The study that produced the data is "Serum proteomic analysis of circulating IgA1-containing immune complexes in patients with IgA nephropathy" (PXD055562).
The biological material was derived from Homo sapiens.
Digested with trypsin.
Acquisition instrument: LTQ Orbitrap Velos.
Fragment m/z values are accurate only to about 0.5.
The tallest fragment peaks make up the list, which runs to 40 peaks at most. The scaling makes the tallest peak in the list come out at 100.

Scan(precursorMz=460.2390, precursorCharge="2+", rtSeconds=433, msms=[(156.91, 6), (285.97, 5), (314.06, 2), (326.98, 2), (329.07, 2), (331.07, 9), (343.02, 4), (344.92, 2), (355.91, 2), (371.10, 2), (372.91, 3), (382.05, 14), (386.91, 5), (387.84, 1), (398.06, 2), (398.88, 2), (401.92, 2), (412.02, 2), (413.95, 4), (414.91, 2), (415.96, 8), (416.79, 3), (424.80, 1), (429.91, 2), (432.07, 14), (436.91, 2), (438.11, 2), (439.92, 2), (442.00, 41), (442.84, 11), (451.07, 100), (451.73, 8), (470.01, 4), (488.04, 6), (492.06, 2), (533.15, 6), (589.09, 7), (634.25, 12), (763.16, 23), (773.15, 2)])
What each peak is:
b2: 156.91
b3: 285.97
y3: 331.07
y7++: 382.05
b4: 386.91
b4 iso1: 387.84
y4: 432.07
precursor-H2O++: 451.07
b5-H2O: 470.01
b5: 488.04
y5: 533.15
b6: 589.09
y6: 634.25
y7: 763.16
Match: GVETTTPSK
Confidence: almost certain, 99%
Modified residues: none
Chemical formula: C38H66N10O16
Calculated mass: 918.4658 Da
Error: -2.6 ppm
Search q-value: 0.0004
Measured neutral mass: 918.463 Da
Peptide ends: one end was not made by the enzyme